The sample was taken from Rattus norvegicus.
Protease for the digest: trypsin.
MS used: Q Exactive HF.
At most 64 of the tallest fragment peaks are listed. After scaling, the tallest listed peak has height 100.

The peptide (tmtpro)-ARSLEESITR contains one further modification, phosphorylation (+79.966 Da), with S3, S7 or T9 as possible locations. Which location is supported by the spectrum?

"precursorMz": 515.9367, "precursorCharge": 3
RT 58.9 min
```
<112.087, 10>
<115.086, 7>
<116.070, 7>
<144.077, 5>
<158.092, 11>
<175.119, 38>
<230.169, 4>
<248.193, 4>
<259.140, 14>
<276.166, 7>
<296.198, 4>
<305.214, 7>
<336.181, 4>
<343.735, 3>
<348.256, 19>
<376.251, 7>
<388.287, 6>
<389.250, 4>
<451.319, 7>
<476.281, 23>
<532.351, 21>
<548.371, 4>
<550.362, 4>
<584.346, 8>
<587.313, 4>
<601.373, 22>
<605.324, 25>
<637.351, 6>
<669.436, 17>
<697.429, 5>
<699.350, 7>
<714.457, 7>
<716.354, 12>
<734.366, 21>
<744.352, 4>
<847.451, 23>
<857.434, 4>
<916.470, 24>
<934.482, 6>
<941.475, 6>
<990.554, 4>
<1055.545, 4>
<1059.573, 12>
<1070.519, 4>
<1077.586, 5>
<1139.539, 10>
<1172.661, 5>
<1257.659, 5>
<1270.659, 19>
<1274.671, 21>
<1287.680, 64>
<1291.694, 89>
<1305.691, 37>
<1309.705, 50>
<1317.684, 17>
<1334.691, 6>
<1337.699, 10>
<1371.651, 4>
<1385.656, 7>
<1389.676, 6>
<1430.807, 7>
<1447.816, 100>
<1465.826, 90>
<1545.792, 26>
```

The modification resides on S3; written in full, (tmtpro)-ARS(ph)LEESITR. Ion evidence (y4 at 476.281, y5 at 605.324 and y7 at 847.451) fits S3, not S7. S3 accounts for y4 at 476.281, y5 at 605.324 and y7 at 847.451, which T9 cannot do.

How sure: very high
Interpreted peaks:
y1 175.119
y2 276.166
y3 389.250
y4 476.281
y5 605.324
y6 734.366
y7 847.451
b1 376.251
b2 532.351
b3 699.350
b5 941.475
b6 1070.519
y1-NH3 158.092
y2-NH3 259.140
y5-H2O 587.313
y6-H2O 716.354
y8-H3PO4 916.470
b3-H3PO4 601.373
b4-H3PO4 714.457
b7-H3PO4 1059.573
b7-H2O 1139.539
b8-H3PO4 1172.661
b9-H3PO4++ 637.351
a1 348.256
p 1545.792
Imm-R-NH3 112.087
cleaved tag 305.214